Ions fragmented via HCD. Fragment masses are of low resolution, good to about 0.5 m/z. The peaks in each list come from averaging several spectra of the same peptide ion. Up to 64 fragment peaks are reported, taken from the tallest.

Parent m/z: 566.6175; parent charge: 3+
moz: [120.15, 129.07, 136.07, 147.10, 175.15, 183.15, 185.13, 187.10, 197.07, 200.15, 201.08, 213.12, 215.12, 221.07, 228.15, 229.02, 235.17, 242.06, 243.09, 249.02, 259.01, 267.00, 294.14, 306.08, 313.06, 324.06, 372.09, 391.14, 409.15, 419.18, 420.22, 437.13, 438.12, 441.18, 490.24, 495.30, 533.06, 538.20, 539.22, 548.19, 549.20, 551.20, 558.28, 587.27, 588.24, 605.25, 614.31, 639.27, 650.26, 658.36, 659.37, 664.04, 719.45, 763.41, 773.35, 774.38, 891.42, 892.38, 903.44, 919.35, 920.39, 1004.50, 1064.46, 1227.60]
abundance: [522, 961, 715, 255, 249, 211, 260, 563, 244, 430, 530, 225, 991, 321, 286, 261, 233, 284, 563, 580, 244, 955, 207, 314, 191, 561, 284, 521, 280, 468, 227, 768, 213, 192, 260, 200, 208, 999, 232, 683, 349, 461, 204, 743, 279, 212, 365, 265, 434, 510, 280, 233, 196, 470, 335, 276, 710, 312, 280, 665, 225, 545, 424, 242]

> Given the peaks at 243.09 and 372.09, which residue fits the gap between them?
The residue matching the gap of 129.00 is glutamate (E), residue mass 129.04.

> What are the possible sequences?
LEEVYGSFDAPSQKK
Estimated probability: 0.99
Not ruled out: none in contention

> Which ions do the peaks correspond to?
215.12 a2; 129.07 y1-H2O; 587.27 y5; 136.07 Y immonium; 243.09 b2; 120.15 F immonium; 658.36 y6; 1064.46 y10; 614.31 y11^2; 773.35 y7; 372.09 b3; 903.44 y8-NH3; 659.37 y6+i; 588.24 y5+i; 639.27 b12-H2O^2; 490.24 y4; 147.10 y1; 1227.60 y11; 664.04 y12^2; 605.25 b11^2 or y11-H2O^2; 533.06 y10^2; 294.14 y5^2; 495.30 y9-H2O^2; 719.45 y13-H2O^2